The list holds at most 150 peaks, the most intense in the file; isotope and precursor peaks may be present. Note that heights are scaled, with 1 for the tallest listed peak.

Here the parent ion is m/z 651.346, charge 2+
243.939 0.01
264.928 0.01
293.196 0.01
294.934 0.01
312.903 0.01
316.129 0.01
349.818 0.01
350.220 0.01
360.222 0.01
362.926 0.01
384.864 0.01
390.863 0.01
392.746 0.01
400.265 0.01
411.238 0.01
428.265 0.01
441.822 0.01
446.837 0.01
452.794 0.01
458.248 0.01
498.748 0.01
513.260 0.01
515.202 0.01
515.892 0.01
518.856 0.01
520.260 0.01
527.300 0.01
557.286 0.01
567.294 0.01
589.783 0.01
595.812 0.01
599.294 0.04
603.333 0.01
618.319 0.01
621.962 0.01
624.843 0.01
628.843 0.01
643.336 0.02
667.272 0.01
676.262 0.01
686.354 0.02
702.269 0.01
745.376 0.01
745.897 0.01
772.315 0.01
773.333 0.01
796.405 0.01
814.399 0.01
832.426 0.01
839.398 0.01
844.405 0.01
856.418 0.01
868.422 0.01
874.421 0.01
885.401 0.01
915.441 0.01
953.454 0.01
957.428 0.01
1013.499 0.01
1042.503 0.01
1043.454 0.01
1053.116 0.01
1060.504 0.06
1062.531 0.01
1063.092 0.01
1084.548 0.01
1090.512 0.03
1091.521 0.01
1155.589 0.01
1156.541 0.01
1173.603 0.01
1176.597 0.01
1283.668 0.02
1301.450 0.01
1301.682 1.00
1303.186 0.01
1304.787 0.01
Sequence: KLWEEQQAAAK
Confidence: 0.90
Alternative assignments: none
Backbone bonds with an ion: 10 of 10; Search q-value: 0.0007; Protein match: Glucosidase 2 subunit beta (Prkcsh, O08795); Organism: Mus musculus
Fragment assignments: 360.22 = y4; 400.27 = a3; 411.24 = b3-NH3; 428.27 = b3; 498.75 = b8-NH3^2; 686.35 = b5; 745.38 = y7; 796.41 = b6-H2O; 814.40 = b6; 856.42 = y8-H2O; 874.42 = y8; 1013.50 = b8; 1042.50 = y9-H2O; 1060.50 = y9; 1084.55 = b9; 1155.59 = b10; 1156.54 = y10-NH3; 1173.60 = y10; 1301.68 = prec

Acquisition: The sample derives from Mus musculus. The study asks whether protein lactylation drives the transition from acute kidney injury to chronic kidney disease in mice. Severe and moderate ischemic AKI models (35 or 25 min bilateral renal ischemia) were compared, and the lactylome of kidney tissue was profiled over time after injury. Cleavage enzyme: trypsin. The instrument used was timsTOF Pro. Charge deconvolution was applied to those fragments whose charge was readable.